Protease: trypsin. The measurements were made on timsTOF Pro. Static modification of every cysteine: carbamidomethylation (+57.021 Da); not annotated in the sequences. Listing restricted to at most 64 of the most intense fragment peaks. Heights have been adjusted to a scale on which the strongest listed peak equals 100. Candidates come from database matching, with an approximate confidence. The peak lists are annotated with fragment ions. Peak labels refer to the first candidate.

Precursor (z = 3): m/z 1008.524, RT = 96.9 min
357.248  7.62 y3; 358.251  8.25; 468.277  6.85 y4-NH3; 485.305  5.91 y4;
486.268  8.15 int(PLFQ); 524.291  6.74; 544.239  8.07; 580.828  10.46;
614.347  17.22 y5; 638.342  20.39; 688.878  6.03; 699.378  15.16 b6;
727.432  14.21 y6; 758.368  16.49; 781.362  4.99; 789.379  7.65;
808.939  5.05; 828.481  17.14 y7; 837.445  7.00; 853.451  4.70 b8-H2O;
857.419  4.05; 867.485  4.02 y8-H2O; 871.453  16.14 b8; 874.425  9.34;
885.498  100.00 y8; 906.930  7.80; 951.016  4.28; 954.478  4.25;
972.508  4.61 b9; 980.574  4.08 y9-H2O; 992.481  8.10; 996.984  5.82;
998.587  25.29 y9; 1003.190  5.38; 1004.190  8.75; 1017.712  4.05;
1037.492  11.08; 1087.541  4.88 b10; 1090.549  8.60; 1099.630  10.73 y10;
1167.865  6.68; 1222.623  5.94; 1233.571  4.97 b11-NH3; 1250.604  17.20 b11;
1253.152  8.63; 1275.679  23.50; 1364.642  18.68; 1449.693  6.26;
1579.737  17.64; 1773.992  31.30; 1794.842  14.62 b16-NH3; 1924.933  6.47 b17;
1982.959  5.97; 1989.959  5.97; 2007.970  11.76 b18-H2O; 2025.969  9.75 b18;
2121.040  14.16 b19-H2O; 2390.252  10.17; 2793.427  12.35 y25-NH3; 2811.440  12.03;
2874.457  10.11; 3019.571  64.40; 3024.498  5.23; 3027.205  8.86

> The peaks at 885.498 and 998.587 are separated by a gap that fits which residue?
The observed gap, 113.089, agrees with the residue mass of leucine or isoleucine (L/I), 113.084.

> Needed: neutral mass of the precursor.
M = (m/z − 1.00728) × 3 = 3022.550 Da.

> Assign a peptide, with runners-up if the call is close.
NVPLFQTATDYPTFSELTIGTLEQPLK
Assignment confidence: secure, 99%

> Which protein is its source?
Alpha-2-macroglobulin-like protein 1 (LOC113048797, A0A6P6K2M8, Carassius auratus), residues 444 to 470; the same sequence is also encoded elsewhere (other genes: 1).

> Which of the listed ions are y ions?
y3, y4, y5, y6, y7, y8, y9 and y10.